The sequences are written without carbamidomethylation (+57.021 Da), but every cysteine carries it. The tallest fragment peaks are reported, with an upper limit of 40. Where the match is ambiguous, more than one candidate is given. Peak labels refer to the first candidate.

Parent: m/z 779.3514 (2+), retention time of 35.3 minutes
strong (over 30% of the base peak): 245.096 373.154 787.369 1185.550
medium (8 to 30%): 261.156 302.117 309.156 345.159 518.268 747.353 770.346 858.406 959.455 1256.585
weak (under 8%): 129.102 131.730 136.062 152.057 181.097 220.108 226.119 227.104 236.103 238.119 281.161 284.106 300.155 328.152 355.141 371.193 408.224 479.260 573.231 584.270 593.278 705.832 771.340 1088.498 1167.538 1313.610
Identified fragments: b2-CH4SO+ 181.097, int(PGA) 226.119, int(PE) 227.104, b3-CH4SO+ 238.119, b2+ 245.096, b3-H2O+ 284.106, b3+ 302.117, b4-CH4SO+ 309.156, int(PET) 328.152, a4+ 345.159, b4-H2O+ 355.141, b4+ 373.154, y6+ 518.268, y13-H2O++ 584.270, y13++ 593.278, y16++ 705.832, p-CH4SO++ 747.353, p-H2O++ 770.346, b8+ 771.340, y9+ 787.369, y10+ 858.406, y11+ 959.455, y12+ 1088.498, y13-H2O+ 1167.538, y13+ 1185.550, y14+ 1256.585, y15+ 1313.610
Possible peptides:
1) M[+15.9949]PGAPETAPGDGAGASR | 0.99
PTMs: oxidation on M1; Mass error: -0.4 ppm; Explained intensity: 85%; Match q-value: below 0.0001; Species: Homo sapiens; Order taken from the database: P9-D11, G12-R17

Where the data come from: In terms of species, the sample is from Homo sapiens. Sample conditions: strain: MOLM-14; material: cells; genotype: NRAS G12C; extract: multiplexed kinase inhibitor bead enrichment. The protein sample was treated with trypsin for digestion. Fragmentation: HCD; instrument: Q Exactive HF.